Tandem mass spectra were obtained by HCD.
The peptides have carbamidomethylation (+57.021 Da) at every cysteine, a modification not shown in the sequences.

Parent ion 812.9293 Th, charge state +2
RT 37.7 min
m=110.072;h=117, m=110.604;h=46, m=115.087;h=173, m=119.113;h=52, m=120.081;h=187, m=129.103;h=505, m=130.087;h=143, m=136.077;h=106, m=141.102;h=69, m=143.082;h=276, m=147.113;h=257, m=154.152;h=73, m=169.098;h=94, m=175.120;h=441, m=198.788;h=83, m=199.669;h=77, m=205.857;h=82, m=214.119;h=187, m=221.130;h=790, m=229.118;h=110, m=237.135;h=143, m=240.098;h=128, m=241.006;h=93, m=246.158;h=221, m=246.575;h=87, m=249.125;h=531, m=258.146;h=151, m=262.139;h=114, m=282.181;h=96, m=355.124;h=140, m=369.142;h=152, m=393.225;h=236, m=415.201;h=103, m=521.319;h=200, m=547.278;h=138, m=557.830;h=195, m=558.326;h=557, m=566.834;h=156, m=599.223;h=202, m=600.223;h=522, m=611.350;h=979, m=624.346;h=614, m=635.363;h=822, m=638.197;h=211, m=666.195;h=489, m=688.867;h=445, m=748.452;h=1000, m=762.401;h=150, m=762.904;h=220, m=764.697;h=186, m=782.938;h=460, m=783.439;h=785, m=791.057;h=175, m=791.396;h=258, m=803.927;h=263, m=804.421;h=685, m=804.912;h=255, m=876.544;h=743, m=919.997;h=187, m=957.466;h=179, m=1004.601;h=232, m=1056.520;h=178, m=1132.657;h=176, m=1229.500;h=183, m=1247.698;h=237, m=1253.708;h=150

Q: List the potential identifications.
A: TFEDQQKINKFAR [99%]

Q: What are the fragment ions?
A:
ion	m/z
y1 +R	175.120
y2 +A	246.158
y3 +F	393.225
y4 +K	521.319
y5 +N	635.363
y6 +I	748.452
y7 +K	876.544
y8 +Q	1004.601
y9 +Q	1132.657
y9^2	566.834
y10 +D	1247.698
y10^2	624.346
y11^2 +E	688.867
y12^2 +F	762.401
b2 +TF	249.125
y9-NH3^2	558.326
a2	221.130
prec-H2O^2	803.927
prec-NH3^2	804.421
imm(F)	120.081
y12^2 M+1	762.904

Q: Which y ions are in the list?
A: y1, y2, y3, y4, y5, y6, y7, y8, y9, y10, y11 and y12.

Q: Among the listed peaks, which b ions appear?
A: b2.

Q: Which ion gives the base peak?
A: The ion observed at m/z 748.452 is y6. It represents the last 6 residues (INKFAR), charge 1+.